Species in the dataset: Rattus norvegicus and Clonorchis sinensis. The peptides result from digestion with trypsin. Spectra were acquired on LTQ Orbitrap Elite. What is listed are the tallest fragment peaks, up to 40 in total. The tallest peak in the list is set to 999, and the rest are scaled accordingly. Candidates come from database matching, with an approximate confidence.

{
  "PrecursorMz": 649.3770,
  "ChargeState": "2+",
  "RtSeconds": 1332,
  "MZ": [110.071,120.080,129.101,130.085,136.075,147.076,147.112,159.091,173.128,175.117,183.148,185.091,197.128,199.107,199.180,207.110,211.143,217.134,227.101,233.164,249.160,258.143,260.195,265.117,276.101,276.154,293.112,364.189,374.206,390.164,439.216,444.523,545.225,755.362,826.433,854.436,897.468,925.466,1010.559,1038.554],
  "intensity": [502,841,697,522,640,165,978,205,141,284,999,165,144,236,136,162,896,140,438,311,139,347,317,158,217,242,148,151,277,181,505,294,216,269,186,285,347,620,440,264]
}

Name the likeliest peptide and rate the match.
TDDGRPLVALLK
Match confidence: near certain
Other possibilities: none close

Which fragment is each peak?
- 129.101: y1-H2O
- 130.085: y1-NH3
- 147.112: y1
- 260.195: y2
- 545.225: b5
- 755.362: b7
- 826.433: a8
- 854.436: b8
- 897.468: a9
- 925.466: b9
- 1010.559: a10
- 1038.554: b10

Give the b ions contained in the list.
b5, b7, b8, b9 and b10.

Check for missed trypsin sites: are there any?
None present.

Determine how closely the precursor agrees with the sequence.
Taking 649.3774 as the calculated m/z, the error equals -0.5 ppm.

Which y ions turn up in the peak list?
y1 and y2.